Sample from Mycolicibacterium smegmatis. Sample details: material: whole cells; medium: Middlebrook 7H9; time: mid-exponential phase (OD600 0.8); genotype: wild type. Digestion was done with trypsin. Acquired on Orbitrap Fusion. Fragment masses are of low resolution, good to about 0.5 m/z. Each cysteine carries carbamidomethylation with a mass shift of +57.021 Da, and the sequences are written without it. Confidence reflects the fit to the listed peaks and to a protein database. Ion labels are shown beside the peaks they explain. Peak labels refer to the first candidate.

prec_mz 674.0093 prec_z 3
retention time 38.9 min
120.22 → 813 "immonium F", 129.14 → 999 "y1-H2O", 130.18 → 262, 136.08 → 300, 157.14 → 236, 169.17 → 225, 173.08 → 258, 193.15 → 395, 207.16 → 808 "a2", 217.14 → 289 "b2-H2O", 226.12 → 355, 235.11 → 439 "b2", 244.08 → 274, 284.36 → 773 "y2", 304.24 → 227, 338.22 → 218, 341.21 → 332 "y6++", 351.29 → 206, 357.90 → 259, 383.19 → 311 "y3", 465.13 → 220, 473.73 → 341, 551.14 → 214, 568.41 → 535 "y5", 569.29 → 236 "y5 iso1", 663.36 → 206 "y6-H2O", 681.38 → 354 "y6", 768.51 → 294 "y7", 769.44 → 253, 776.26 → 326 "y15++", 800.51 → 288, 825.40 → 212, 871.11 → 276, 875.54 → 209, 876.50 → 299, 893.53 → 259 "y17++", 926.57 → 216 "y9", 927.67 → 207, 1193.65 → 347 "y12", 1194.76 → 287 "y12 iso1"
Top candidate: FSSFDDKPVASASIGQVHK
Match confidence: confident, 99%
Competing matches: none
PTMs: none
Elemental formula: C90H138N24O29
Theoretical neutral mass: 2019.0062 Da
Precursor error: -0.0 ppm
Share of listed intensity explained: 58%
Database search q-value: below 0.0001
Neutral mass: 2019.006 Da